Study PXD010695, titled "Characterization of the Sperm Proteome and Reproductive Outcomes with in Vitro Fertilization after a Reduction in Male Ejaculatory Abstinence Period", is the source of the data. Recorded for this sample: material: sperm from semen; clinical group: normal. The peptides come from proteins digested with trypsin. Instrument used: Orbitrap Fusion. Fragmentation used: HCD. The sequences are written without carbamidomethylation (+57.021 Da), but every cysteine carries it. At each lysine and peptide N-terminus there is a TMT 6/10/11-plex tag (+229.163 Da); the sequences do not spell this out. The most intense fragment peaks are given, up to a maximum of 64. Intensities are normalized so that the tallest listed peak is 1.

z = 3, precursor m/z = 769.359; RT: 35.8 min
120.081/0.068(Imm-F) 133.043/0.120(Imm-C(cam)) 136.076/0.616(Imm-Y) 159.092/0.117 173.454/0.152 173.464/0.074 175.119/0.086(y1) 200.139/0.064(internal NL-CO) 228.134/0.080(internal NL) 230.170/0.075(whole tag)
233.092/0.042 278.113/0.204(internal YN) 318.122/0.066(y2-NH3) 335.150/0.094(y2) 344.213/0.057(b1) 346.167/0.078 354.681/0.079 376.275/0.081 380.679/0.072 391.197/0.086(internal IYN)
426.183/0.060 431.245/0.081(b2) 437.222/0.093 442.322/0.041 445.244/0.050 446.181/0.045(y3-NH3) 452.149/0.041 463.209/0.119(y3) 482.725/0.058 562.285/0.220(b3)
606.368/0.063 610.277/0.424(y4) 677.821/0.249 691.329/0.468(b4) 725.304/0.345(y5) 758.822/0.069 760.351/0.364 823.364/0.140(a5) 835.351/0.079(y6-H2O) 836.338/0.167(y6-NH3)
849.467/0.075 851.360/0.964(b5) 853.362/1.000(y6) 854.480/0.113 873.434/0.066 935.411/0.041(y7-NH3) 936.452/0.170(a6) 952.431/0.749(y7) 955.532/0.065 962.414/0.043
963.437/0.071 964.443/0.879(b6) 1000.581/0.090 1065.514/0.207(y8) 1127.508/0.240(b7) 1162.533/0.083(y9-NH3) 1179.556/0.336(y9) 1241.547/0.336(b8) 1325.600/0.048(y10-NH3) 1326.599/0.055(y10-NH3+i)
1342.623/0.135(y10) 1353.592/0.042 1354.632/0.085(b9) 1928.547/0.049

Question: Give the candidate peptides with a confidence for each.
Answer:
1. NSMECIYNLVQDFQCR, probability 99%

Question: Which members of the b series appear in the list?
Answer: b1, b2, b3, b4, b5, b6, b7, b8 and b9.

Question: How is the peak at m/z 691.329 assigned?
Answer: m/z 691.329: b4, the first 4 residues (NSME), charge 1+.

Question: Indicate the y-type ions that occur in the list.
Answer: y1, y2, y3, y4, y5, y6, y7, y8, y9 and y10.

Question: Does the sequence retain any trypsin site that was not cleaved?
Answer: None present.